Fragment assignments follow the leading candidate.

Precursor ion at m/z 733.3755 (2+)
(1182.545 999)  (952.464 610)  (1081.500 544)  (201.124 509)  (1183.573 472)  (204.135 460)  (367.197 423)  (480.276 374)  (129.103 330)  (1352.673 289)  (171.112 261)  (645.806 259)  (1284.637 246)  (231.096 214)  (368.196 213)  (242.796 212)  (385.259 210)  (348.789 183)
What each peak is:
204.135	y2
367.197	y3
480.276	y4
952.464	y8
1081.500	y9
1182.545	y10
1352.673	y12
171.112	b2
129.103	y1-H2O
231.096	int. TE
Best hit: LGLTEDDLELYGK
Conf.: very high
Calculated monoisotopic mass: 1464.7348 Da
Explained intensity: 66%
Backbone bonds with an ion: 8 of 12
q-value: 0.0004
Source protein: Formate--tetrahydrofolate ligase (fhs, A0A4P9C900)
Location: 25-37
Protein's organism: Eubacterium maltosivorans
Measured neutral mass: 1464.736 Da
Order taken from the database: D6-E9, G12-K13

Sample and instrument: Material from Eubacterium maltosivorans was analysed. Experimental condition: material: cells; medium: basal medium with 2.5 g/L peptone and 2.5 g/L yeast extract; treatment: betaine; dose: 20 mM; time: late exponential phase. Protease: trypsin. Fragmentation was carried out by HCD, with Orbitrap Exploris 480 as the instrument.